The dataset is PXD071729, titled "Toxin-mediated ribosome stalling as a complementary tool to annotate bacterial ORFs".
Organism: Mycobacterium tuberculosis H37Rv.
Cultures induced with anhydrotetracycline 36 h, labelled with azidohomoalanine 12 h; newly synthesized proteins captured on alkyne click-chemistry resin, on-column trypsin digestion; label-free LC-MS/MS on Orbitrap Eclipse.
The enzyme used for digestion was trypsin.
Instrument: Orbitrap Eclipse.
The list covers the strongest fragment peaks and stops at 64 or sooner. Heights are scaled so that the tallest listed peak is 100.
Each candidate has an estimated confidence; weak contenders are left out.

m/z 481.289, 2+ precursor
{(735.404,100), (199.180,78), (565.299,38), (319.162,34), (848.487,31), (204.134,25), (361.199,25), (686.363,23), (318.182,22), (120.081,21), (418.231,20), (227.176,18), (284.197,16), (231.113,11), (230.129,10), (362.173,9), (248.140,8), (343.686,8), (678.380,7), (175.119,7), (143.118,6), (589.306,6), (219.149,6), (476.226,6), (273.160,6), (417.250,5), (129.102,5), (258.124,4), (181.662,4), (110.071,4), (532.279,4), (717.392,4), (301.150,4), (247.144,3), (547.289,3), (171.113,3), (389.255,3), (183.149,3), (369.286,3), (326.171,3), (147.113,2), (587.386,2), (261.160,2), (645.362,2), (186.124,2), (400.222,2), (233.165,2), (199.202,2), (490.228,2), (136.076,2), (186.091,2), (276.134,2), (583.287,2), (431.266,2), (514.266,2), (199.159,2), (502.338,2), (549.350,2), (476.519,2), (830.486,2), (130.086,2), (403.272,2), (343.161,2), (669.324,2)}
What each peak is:
  147.11 y1
  204.13 y2
  319.16 y3
  418.23 y4
  565.30 y5
  678.38 y6
  735.40 y7
  848.49 y8
  227.18 b2
  284.20 b3
  129.10 y1-H2O
  130.09 y1-NH3
  186.12 y2-H2O
  301.15 y3-H2O
  400.22 y4-H2O
  547.29 y5-H2O
  717.39 y7-H2O
  199.18 a2
  143.12 int. LG-CO
  171.11 int. LG
  219.15 int. FV-CO
  233.17 int. IF-CO
  247.14 int. FV
  261.16 int. IF
  318.18 int. GIF
  362.17 int. FVD
  417.25 int. GIFV
  431.27 int. LGIF
  120.08 Imm-F
Best candidate: ILGIFVDGK, firm
Chemical formula: C46H76N10O12
Calculated mass: 960.5644 Da
Explained intensity: 74%
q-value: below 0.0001
Order taken from the database: none